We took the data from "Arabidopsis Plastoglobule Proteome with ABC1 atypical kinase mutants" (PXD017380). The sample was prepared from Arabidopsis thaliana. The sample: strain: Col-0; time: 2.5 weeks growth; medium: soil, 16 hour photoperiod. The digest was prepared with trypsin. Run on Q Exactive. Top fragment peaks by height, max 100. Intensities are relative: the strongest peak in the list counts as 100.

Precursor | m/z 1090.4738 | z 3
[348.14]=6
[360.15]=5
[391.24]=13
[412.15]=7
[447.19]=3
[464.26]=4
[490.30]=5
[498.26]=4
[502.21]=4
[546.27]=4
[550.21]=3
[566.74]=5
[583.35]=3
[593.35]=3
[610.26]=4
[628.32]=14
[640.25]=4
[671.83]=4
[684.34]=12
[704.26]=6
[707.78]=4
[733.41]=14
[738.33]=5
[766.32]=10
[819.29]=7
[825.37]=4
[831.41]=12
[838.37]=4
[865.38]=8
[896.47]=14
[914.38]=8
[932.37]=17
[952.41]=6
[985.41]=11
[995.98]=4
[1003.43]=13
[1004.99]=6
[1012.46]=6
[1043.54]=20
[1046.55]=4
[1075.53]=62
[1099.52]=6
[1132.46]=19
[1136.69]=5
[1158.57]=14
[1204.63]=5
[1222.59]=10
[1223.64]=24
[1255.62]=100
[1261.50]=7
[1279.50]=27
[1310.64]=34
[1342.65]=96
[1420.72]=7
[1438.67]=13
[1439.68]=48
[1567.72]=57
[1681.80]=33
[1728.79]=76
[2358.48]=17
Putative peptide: M(+15.99)TYYEDLAEM(+15.99)YVGDDVSPDFYGWVFPK (confidence 0.99)
Theoretical neutral mass: 3268.3933 Da; Intensity explained: 53%; Bond coverage: 16 of 26; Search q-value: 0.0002; Source protein: Geranylgeranyl diphosphate reductase, chloroplastic (CHLP, Q9CA67); Protein positions: 244-270; Protein's organism: Arabidopsis thaliana; Measured neutral mass: 3268.400 Da
Assignments:
y3 391.24
b3 412.15
int(SPDF) 447.19
y4 490.30
y10++ 628.32
y11++ 671.83
b5 704.26
y6 733.41
int(PDFYGW) 766.32
b6 819.29
y7 896.47
b7-H2O 914.38
b7 932.37
b8-H2O 985.41
y17++ 995.98
b8 1003.43
y8 1043.54
b9 1132.46
y9 1158.57
y10 1255.62
b10-H2O 1261.50
b10 1279.50
y11 1342.65
y15 1728.79